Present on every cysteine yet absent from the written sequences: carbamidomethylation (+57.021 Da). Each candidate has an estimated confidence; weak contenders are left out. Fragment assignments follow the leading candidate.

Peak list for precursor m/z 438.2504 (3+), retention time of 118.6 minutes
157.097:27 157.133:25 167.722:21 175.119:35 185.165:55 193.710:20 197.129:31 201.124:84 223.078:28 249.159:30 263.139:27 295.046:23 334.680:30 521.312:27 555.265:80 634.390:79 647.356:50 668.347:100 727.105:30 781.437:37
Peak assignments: y1 +R 175.12, y5 555.27, y6 +L 668.35, y6^2 334.68, y7 +I 781.44, b2 +GV 157.10
Interpretation: GVLVYILGHEGR [90%]
Modifications: none
Elemental formula: C60H97N17O16
Theoretical neutral mass: 1311.7299 Da
Error: -0.4 ppm
Matched intensity: 37%
Bonds covered: 5 of 11
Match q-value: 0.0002
Protein match: Riboflavin biosynthesis protein RibBA (ribBA, O66679)
Protein positions: 295-306
Species: Aquifex aeolicus
Neutral mass: 1311.729 Da
Stretches of unproven order: G1-V2, L3-Y5, G8-G11

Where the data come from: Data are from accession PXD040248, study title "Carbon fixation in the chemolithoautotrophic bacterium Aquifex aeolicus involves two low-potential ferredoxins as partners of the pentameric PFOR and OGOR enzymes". This one is from Aquifex aeolicus. Shotgun proteomic profiling of the chemolithoautotrophic hyperthermophile Aquifex aeolicus grown on hydrogen, thiosulfate and CO2, to check which carbon fixation enzymes (reverse TCA cycle, putative Wood-Ljungdahl-like pathway) are produced. These two runs are duplicate total-protein extracts prepared with the S-Trap method; there is no experimental contrast. Sample conditions: strain: VF5; material: cells; medium: SME mineral medium with thiosulfate under H2/CO2; time: late exponential phase; extract: total protein extract (5% SDS), S-Trap digestion. Digestion of the proteins employed trypsin. The peptide ions were fragmented by HCD; the mass spectrometer was Q Exactive.